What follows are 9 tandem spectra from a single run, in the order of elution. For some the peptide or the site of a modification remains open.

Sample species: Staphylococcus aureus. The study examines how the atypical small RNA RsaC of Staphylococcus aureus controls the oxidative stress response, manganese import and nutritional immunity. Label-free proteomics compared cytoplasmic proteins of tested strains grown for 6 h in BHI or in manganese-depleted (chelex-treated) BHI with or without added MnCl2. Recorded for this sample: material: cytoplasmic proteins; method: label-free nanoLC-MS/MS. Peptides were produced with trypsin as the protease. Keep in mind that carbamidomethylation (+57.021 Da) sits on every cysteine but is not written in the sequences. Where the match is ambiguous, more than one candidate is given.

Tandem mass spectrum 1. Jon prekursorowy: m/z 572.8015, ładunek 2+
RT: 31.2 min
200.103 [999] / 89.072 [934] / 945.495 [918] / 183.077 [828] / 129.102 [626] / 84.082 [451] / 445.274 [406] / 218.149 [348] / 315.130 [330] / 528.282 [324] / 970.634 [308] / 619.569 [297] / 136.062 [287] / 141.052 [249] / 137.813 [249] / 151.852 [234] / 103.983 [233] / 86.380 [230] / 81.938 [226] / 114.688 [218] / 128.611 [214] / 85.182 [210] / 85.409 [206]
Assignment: AQDANTVQVAK
P(correct): 90%
Alternative assignments: none close
Mass error: +0.0 ppm
Bonds covered: 4 of 10
Assigned peaks:
  84.08 imm K-NH3
  129.10 y1-H2O
  183.08 b2-NH3
  200.10 b2
  218.15 y2
  315.13 b3
  445.27 y4
  945.50 y9

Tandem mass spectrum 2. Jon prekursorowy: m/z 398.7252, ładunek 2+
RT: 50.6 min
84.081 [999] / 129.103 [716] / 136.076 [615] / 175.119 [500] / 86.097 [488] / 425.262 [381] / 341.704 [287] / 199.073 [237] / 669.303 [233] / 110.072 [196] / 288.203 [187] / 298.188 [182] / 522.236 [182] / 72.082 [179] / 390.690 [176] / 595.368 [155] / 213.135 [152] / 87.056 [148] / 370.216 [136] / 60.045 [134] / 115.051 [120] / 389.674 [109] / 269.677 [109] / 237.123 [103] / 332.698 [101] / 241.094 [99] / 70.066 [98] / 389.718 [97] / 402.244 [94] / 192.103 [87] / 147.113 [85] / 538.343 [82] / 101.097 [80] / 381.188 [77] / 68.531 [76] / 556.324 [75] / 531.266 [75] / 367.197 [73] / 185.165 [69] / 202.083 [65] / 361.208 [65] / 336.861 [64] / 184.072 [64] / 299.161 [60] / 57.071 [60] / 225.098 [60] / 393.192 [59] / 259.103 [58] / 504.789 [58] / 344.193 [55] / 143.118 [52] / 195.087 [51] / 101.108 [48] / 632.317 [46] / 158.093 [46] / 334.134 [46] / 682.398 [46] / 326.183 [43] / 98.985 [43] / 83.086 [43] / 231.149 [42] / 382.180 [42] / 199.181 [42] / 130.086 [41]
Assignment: GGSGLHLR
P(correct): 99%
Alternative assignments: none close
Mass error: +0.9 ppm
Bonds covered: 7 of 7
Assigned peaks:
  60.05 imm S
  86.10 imm L/I
  87.06 a2
  110.07 imm H
  115.05 b2
  158.09 y1-NH3
  175.12 y1
  184.07 b3-H2O
  202.08 b3
  241.09 b4-H2O
  259.10 b4
  269.68 y4²⁺
  288.20 y2
  298.19 y5²⁺
  332.70 y6-H2O²⁺
  341.70 y6²⁺
  361.21 y7-H2O²⁺
  370.22 y7²⁺
  389.72 precursor-H2O²⁺
  425.26 y3
  538.34 y4
  595.37 y5
  682.40 y6

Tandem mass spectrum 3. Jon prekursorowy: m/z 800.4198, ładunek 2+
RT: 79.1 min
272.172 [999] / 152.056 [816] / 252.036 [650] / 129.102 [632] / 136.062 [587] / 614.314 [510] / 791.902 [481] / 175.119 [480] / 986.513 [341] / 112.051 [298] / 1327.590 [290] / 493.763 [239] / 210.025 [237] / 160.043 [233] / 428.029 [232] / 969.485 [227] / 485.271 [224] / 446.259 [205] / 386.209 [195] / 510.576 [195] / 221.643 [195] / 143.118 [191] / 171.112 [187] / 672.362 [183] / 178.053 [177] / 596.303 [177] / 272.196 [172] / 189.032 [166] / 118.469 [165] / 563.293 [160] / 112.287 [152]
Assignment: AGEKVEPAMIENRR
P(correct): 90%
Alternative assignments: none close
Mass error: +3.2 ppm
Bonds covered: 3 of 13
Assigned peaks:
  175.12 y1
  485.27 b5
  493.76 y8²⁺
  596.30 b6-H2O
  614.31 b6
  791.90 precursor-NH3²⁺
  969.49 y8-NH3
  986.51 y8

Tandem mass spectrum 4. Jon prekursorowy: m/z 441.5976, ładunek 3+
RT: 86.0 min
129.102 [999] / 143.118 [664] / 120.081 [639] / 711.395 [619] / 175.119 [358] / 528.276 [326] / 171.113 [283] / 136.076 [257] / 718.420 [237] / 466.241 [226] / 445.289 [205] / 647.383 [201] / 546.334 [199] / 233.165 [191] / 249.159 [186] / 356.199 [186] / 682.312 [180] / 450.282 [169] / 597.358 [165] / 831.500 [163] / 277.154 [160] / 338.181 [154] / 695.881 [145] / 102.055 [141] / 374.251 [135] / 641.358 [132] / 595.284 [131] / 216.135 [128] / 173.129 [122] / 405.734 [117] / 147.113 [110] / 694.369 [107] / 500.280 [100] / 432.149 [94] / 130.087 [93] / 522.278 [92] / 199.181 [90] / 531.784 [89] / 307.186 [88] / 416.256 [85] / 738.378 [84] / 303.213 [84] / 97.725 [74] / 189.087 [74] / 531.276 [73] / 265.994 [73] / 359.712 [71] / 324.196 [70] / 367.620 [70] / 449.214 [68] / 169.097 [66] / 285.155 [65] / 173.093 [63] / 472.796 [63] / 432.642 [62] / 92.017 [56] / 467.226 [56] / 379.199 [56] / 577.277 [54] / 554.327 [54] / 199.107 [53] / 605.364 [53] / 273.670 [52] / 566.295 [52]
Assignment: SKYLIATTAAKR
P(correct): 99%
Alternative assignments: none close
Mass error: -0.6 ppm
Bonds covered: 10 of 11
Assigned peaks:
  136.08 imm Y
  175.12 y1
  199.11 b2-NH3
  216.14 b2
  273.67 y5²⁺
  303.21 y2
  324.20 y6²⁺
  359.71 y7²⁺
  374.25 y3
  379.20 b3
  416.26 y8²⁺
  445.29 y4
  472.80 y9²⁺
  546.33 y5
  554.33 y10²⁺
  605.36 b5
  647.38 y6
  718.42 y7
  831.50 y8

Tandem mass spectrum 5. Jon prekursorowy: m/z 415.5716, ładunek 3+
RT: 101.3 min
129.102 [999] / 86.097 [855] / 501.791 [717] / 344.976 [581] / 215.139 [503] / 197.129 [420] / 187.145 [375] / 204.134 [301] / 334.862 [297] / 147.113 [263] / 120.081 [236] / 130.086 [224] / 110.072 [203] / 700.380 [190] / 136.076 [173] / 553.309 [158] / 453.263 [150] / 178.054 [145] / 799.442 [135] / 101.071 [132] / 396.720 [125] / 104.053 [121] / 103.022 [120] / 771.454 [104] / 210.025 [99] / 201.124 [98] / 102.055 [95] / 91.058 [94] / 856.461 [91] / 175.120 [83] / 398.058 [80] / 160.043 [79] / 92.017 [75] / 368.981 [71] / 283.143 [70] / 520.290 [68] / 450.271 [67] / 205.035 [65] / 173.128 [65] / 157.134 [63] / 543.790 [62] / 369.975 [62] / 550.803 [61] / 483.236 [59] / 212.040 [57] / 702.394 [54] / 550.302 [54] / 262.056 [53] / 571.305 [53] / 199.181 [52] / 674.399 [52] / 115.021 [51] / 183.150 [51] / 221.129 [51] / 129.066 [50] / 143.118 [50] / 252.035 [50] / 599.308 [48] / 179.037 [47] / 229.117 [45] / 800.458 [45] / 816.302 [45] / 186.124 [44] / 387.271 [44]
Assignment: ELPIRADFVGK
P(correct): 99%
Alternative assignments: none close
Mass error: +0.4 ppm
Bonds covered: 5 of 10
Assigned peaks:
  86.10 imm L/I
  102.06 a1
  120.08 imm F
  129.10 y1-H2O
  130.09 y1-NH3
  147.11 y1
  186.12 y2-H2O
  204.13 y2
  215.14 a2
  334.86 y9³⁺
  396.72 y7²⁺
  450.27 y4
  501.79 y9²⁺
  553.31 internal-PIRAD
  700.38 internal-PIRADF

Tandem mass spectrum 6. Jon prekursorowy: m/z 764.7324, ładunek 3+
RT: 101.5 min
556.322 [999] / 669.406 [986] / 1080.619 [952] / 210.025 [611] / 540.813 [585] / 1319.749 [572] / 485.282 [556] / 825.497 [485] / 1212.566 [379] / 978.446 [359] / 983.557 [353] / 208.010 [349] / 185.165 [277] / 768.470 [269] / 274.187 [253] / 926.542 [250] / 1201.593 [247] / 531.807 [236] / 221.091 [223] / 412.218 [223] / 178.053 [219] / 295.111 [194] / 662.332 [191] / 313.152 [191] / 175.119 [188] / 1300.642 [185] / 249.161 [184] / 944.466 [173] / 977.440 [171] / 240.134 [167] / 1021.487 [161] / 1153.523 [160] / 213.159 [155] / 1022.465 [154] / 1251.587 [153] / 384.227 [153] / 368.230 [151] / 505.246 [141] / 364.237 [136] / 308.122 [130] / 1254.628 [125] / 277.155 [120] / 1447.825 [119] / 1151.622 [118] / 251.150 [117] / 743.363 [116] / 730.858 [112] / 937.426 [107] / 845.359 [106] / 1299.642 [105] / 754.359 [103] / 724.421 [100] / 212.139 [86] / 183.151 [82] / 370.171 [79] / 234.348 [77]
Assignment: YGSGSVFM[Oxidation]KPAAPGTGVIAGGPVR
P(correct): 99%
Alternative assignments: none close
Mass error: +0.9 ppm
Bonds covered: 14 of 23
Assigned peaks:
  175.12 y1
  185.17 internal-VI-CO
  213.16 internal-VI
  221.09 b2
  240.13 internal-PAA
  274.19 y2
  295.11 internal-FM[Oxidation]
  308.12 b3
  313.15 internal-PGTG
  368.23 internal-KPAA
  412.22 internal-PGTGV
  485.28 y5
  531.81 y12-H2O²⁺
  540.81 y12²⁺
  556.32 y6
  669.41 y7
  724.42 y16²⁺
  754.36 b16-NH3²⁺
  768.47 y8
  825.50 y9
  845.36 b8
  926.54 y10
  983.56 y11
  1080.62 y12
  1212.57 b12
  1319.75 y15
  1447.83 y16

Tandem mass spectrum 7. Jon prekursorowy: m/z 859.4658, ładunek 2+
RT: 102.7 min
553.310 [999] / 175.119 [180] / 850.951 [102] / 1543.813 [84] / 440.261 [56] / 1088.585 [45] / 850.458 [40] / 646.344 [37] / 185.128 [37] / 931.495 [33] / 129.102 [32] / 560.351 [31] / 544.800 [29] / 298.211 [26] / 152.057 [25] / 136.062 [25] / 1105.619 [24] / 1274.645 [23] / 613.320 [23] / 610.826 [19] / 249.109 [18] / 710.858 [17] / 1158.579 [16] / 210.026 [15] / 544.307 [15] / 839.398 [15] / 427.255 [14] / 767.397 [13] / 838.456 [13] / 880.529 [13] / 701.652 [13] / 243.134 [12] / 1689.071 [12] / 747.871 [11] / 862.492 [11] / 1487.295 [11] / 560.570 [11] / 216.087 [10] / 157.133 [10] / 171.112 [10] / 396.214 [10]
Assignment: ALLEADPEYRGSLKR
P(correct): 99%
Alternative assignments: none close
Mass error: +0.7 ppm
Bonds covered: 8 of 14
Assigned peaks:
  157.13 a2
  175.12 y1
  185.13 b2
  243.13 internal-LE
  298.21 b3
  427.26 b4
  440.26 y7²⁺
  544.31 y9-H2O²⁺
  544.80 y9-NH3²⁺
  553.31 y9²⁺
  560.35 y5
  610.83 y10²⁺
  613.32 b6
  646.34 y11²⁺
  710.86 y12²⁺
  767.40 y13²⁺
  850.46 precursor-H2O²⁺
  850.95 precursor-NH3²⁺
  862.49 y7-NH3
  1088.59 y9-NH3
  1105.62 y9
  1158.58 b10
  1274.65 y11-NH3
  1543.81 b14

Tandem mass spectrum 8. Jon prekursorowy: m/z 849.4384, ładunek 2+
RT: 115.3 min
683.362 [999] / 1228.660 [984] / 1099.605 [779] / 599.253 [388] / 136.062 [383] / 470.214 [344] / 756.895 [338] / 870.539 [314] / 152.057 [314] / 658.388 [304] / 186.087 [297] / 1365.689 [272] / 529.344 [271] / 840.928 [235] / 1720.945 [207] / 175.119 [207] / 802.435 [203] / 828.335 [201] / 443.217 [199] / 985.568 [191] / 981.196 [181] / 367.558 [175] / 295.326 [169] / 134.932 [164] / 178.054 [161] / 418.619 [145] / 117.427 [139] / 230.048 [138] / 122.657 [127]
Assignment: GQFHENDVIEGVVVR
P(correct): 99%
Alternative assignments: none close
Mass error: +5.3 ppm
Bonds covered: 9 of 14
Assigned peaks:
  175.12 y1
  186.09 b2
  470.21 b4
  529.34 y5
  599.25 b5
  658.39 y6
  683.36 y12²⁺
  756.90 y13²⁺
  828.34 b7
  840.93 precursor-NH3²⁺
  870.54 y8
  985.57 y9
  1099.61 y10
  1228.66 y11

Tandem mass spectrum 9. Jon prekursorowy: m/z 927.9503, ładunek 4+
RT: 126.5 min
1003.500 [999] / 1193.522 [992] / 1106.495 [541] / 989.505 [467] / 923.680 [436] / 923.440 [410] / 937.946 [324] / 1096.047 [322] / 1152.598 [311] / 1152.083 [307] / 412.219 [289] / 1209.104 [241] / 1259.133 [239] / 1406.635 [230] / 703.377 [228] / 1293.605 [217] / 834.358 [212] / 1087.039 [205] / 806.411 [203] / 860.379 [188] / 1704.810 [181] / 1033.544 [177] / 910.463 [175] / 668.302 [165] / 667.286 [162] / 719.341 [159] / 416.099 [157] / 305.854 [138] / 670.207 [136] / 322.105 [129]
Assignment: ISSRDGEDFKRPSSVSGSIPSINVSGSQDNNTTNR
P(correct): 60%
Alternative assignments: none close
Assigned peaks:
  412.22 internal-PSIN
  719.34 y6
  806.41 b23³⁺
  834.36 y7
  860.38 b8
  923.44 precursor-H2O⁴⁺
  923.68 precursor-NH3⁴⁺
  937.95 b18-H2O²⁺
  1003.50 b19²⁺
  1087.04 b21-NH3²⁺
  1106.50 y10
  1152.08 b22²⁺
  1193.52 y11
  1209.10 b23²⁺
  1406.64 y13